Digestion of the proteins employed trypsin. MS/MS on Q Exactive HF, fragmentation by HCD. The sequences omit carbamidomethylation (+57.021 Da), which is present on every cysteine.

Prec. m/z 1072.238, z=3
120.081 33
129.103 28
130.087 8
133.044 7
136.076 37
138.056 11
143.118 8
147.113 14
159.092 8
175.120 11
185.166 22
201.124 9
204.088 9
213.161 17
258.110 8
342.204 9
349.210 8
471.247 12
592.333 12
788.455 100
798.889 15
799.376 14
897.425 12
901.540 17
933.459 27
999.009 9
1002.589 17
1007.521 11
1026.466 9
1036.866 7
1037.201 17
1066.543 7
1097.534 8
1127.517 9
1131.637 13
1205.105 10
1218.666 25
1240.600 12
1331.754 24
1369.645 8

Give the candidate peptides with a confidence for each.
{"VIEEPDDVETLEQVSTVISETIPVGSVTTK": "near certain"}

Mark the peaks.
{"147.11": "y1+", "349.21": "y3+", "592.33": "y6+", "788.46": "y8+", "901.54": "y9+", "1002.59": "y10+", "1131.64": "y11+", "1218.67": "y12+", "1331.75": "y13+", "213.16": "b2+", "342.20": "b3+", "471.25": "b4+", "897.43": "b8+", "1026.47": "b9+", "1127.52": "b10+", "1240.60": "b11+", "1369.65": "b12+", "129.10": "y1-H2O+", "130.09": "y1-NH3+", "185.17": "a2+", "1066.54": "prec-NH3+++", "201.12": "TV internal", "258.11": "EQ internal"}

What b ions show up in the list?
b2, b3, b4, b8, b9, b10, b11 and b12.

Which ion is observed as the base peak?
The m/z 788.455 peak is y8+, meaning the last 8 residues (PVGSVTTK), charge 1+.